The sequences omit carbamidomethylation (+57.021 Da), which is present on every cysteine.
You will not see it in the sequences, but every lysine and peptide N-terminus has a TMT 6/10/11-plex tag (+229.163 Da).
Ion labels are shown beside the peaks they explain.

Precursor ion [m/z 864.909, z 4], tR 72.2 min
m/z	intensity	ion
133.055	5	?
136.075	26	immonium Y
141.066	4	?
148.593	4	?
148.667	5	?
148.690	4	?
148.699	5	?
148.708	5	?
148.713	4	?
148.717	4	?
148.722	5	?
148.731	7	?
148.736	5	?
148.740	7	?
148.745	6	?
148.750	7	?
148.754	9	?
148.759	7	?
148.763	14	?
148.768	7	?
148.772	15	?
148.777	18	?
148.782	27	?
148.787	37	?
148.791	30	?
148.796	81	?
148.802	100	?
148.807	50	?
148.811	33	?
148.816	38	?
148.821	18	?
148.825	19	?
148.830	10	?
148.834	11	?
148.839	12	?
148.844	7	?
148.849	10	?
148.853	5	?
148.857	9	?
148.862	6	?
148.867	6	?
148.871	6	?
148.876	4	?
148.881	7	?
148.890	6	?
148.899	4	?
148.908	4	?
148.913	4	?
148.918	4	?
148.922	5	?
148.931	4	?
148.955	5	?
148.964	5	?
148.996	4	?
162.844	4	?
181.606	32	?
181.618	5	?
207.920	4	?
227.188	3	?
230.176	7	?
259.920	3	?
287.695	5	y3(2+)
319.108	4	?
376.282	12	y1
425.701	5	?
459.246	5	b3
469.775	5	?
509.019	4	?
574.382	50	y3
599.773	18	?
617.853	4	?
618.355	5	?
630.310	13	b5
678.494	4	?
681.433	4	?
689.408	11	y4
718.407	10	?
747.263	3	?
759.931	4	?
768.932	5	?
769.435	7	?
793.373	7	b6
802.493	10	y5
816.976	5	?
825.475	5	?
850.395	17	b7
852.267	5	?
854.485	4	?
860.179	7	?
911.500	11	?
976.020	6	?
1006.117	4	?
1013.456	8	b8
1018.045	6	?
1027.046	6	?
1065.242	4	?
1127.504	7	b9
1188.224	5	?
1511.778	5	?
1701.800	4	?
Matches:
#1 GGDGNYGYNAATEEYGNM[+15.9949]IDM[+15.9949]GILDPTK | 0.90
Elemental formula: C142[13C]8H228N34[15N]2O53S2; Matched intensity: 16%; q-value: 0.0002; Protein: Chaperonin GroEL (groEL, P0A6F7); Position in protein: 471-498; Protein's organism: Escherichia coli; Neutral mass: 3455.607 Da; Order not fixed by the main ion series: G1-D3, G4-N5, A10-I23, P26-T27

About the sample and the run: The sample was obtained from Escherichia coli. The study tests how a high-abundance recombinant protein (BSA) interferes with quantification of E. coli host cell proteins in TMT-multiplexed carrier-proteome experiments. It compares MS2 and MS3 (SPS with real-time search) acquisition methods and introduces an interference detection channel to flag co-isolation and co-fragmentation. Sample conditions: strain: DH5-alpha; material: cell lysate digest; medium: LB broth. Proteolysis was carried out with trypsin. Acquisition: HCD on Orbitrap Fusion.